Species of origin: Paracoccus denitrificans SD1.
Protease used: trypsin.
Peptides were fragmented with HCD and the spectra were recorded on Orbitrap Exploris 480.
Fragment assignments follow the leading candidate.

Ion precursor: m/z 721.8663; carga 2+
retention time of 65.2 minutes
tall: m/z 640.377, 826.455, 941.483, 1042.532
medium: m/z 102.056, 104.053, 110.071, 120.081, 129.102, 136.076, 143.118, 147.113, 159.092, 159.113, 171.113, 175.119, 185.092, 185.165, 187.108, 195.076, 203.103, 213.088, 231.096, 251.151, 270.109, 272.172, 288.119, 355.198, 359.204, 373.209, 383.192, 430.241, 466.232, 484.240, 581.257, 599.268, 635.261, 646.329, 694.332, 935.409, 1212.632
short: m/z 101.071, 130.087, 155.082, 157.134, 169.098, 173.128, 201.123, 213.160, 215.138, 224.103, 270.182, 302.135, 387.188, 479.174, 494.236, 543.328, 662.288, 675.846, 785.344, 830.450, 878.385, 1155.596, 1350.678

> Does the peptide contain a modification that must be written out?
No, nothing to report.

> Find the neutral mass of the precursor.
1441.718 Da; that is (m/z − 1.00728) times 2.

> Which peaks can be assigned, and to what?
m/z 175.119: y1+ +R
m/z 272.172: y2+ +P
m/z 359.204: y3+ +S
m/z 430.241: y4+ +A
m/z 543.328: y5+ +I
m/z 640.377: y6+ +P
m/z 826.455: y7+ +W
m/z 941.483: y8+ +D
m/z 1042.532: y9+ +T
m/z 1212.632: y11+ +GL
m/z 231.096: b2+ +ET
m/z 288.119: b3+ +G
m/z 213.088: b2-H2O+
m/z 270.109: b3-H2O+
m/z 383.192: b4-H2O+
m/z 484.240: b5-H2O+
m/z 599.268: b6-H2O+
m/z 785.344: b7-H2O+
m/z 102.056: a1+
m/z 203.103: a2+
m/z 143.118: int GL-CO
m/z 171.113: int GL
m/z 185.092: int SP
m/z 215.138: int LT
m/z 373.209: int TGLT
m/z 387.188: int GLTD
m/z 159.092: imm W

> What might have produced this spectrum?
- ETGLTDWPIASPR, probability 0.99

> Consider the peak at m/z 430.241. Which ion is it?
The annotation at m/z 430.241 is y4+, which stands for the last 4 residues (ASPR), charge 1+.